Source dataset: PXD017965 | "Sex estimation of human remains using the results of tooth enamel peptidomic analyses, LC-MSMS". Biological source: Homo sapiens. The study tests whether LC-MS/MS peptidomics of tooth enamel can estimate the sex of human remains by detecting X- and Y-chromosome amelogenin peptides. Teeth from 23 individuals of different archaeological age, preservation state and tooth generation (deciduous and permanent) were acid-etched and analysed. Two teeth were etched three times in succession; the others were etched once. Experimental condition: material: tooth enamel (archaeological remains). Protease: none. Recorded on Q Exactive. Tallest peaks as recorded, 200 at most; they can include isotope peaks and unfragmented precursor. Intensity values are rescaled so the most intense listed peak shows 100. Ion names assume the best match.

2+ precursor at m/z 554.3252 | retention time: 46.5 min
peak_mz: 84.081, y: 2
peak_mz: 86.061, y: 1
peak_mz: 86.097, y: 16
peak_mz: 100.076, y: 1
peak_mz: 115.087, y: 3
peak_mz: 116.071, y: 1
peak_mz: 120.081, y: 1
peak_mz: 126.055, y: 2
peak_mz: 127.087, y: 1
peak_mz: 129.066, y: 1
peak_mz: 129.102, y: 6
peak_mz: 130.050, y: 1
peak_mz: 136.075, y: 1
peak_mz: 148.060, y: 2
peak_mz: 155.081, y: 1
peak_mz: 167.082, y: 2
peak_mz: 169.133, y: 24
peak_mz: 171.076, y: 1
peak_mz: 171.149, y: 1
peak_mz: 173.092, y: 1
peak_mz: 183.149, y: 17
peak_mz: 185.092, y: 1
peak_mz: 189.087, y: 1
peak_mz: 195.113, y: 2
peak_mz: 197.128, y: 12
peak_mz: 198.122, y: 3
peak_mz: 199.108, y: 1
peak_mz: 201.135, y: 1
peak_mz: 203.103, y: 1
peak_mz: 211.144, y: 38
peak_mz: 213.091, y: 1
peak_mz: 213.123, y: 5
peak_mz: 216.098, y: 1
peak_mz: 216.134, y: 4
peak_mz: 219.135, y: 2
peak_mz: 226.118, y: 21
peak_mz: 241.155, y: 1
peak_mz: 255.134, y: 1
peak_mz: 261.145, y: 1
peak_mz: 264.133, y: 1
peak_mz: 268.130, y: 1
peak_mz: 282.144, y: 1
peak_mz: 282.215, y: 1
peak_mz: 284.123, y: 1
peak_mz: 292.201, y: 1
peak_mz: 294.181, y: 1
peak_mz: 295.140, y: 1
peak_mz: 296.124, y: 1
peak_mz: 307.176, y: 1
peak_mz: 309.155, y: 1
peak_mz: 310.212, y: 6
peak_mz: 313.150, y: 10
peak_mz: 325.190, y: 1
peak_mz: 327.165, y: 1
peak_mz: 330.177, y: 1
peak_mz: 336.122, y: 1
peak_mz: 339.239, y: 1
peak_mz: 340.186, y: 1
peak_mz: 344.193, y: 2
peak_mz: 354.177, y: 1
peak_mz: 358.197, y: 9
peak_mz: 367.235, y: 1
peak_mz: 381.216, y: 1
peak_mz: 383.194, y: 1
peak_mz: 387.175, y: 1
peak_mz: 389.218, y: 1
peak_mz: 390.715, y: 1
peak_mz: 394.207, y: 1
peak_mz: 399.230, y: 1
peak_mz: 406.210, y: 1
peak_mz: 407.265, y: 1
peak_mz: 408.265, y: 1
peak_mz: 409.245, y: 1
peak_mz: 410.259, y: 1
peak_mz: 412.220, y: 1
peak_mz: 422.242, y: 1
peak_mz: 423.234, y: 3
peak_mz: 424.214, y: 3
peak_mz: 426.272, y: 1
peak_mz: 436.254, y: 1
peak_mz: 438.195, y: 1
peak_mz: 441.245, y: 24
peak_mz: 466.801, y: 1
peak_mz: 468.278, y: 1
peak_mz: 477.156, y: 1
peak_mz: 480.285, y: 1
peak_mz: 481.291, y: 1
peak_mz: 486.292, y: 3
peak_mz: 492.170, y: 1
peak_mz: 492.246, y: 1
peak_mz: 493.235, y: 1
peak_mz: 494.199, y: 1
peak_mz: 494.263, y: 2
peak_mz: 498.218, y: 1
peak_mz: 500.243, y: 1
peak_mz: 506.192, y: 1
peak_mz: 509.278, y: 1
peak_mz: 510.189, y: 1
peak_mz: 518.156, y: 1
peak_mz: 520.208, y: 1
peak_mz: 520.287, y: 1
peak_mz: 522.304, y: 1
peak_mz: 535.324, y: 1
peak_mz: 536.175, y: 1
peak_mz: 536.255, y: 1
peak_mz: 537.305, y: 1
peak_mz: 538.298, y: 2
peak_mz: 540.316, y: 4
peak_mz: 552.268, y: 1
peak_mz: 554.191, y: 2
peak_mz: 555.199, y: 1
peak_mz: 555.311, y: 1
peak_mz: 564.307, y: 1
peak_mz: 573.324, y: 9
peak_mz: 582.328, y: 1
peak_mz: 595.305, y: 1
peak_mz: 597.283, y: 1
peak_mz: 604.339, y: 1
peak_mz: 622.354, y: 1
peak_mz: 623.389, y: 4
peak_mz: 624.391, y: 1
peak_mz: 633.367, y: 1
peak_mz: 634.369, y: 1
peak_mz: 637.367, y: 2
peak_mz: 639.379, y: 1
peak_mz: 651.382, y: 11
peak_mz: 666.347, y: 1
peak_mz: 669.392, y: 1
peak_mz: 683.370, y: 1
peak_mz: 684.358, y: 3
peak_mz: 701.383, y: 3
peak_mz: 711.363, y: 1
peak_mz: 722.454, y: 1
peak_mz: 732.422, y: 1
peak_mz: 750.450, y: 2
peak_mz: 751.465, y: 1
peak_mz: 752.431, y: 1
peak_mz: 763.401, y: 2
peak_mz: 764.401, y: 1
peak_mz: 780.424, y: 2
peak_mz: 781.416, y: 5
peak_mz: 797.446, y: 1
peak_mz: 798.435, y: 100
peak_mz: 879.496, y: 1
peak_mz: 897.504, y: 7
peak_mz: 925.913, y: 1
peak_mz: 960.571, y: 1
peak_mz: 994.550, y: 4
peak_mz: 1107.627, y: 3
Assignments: 148.060 = y1; 261.145 = y2; 358.197 = y3; 486.292 = y4; 573.324 = y5; 701.383 = y6; 798.435 = y7; 897.504 = y8; 994.550 = y9; 211.144 = b2; 310.212 = b3; 407.265 = b4; 535.324 = b5; 622.354 = b6; 750.450 = b7; 130.050 = y1-H2O; 340.186 = y3-H2O; 468.278 = y4-H2O; 683.370 = y6-H2O; 684.358 = y6-NH3; 780.424 = y7-H2O; 781.416 = y7-NH3; 390.715 = y7-H2O++; 879.496 = y8-H2O; 292.201 = b3-H2O; 604.339 = b6-H2O; 183.149 = a2; 282.215 = a3; 722.454 = a7; 169.133 = PV-CO internal; 197.128 = PV internal; 198.122 = PQ-CO internal; 216.098 = QS internal; 216.134 = SK internal; 226.118 = PQ internal; 294.181 = PVP internal; 295.140 = PQS-H2O internal; 313.150 = PQS internal; 325.190 = VPQ internal; 339.239 = KPL internal; 344.193 = QSK internal; 412.220 = VPQS internal; 422.242 = PVPQ internal; 426.272 = SKPL internal; 441.245 = PQSK internal; 538.298 = PQSKP internal; 637.367 = PVPQSK internal; 651.382 = PQSKPL internal; 84.081 = imm K-NH3; 86.097 = imm L/I; 408.265 = b4 isotope
First choice: IPVPQSKPLE [0.99]
Modified residues: none
Calculated mass: 1106.6336 Da
Error: +2.1 ppm
Matched intensity: 81%
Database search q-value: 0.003